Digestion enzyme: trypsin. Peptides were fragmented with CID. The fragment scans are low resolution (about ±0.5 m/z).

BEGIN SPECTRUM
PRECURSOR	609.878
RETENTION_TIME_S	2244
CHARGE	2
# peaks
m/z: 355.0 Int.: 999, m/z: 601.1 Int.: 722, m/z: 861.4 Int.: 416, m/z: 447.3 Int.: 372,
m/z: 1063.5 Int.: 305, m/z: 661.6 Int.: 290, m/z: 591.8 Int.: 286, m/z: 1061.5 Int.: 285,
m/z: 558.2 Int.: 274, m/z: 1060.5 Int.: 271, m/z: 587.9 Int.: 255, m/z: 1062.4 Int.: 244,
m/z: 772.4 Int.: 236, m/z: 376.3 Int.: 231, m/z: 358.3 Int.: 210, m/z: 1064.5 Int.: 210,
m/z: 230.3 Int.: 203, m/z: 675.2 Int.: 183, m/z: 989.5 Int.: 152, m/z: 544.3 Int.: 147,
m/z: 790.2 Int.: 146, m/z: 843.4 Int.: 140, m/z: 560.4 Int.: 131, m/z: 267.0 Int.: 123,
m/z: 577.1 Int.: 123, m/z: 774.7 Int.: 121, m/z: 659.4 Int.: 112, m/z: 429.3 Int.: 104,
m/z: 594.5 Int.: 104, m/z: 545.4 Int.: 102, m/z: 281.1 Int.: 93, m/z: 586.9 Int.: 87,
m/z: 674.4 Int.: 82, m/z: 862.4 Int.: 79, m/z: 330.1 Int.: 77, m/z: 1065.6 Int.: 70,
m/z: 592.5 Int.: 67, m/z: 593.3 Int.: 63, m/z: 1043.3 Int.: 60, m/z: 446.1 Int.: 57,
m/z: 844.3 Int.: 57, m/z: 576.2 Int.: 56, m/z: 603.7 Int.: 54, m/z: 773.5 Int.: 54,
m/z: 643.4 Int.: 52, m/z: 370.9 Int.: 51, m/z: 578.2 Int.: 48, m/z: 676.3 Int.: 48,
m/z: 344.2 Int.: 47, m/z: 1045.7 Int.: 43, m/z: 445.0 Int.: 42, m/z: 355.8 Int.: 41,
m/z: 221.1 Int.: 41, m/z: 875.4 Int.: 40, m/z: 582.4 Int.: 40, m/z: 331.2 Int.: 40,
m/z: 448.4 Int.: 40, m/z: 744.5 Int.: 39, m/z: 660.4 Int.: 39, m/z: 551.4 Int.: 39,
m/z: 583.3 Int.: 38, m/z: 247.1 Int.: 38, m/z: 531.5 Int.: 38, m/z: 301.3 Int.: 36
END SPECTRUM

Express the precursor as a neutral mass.
Applying (m/z − 1.00728) × 2 yields 1217.741 Da.

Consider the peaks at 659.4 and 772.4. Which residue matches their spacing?
The peaks are 113.0 apart, matching leucine or isoleucine (L/I) with residue mass 113.1.

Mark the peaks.
376.3 y1
447.3 y2
560.4 y3
861.4 y6
429.3 b2
558.2 b3
659.4 b4
772.4 b5
843.4 b6
643.4 y4-H2O
330.1 a1
744.5 a5
358.3 b1 or y1-H2O
601.1 precursor-H2O++
448.4 y2 13C
660.4 b4 13C
773.5 b5 13C
844.3 b6 13C
862.4 y6 13C

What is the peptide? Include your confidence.
- (tmt)-QAETLAK(tmt)	very strong, 98%

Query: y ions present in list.
y1, y2, y3 and y6.

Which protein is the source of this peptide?
SEC14-like protein 3 (SEC14L3, Q9UDX4, Homo sapiens), residues 12 to 18 (not unique: other genes encoding it, 1).

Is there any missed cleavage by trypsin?
None present.

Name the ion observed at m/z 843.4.
Ion: b6. m/z: 843.4. Corresponds to the first 6 residues (QAETLA), charge 1+.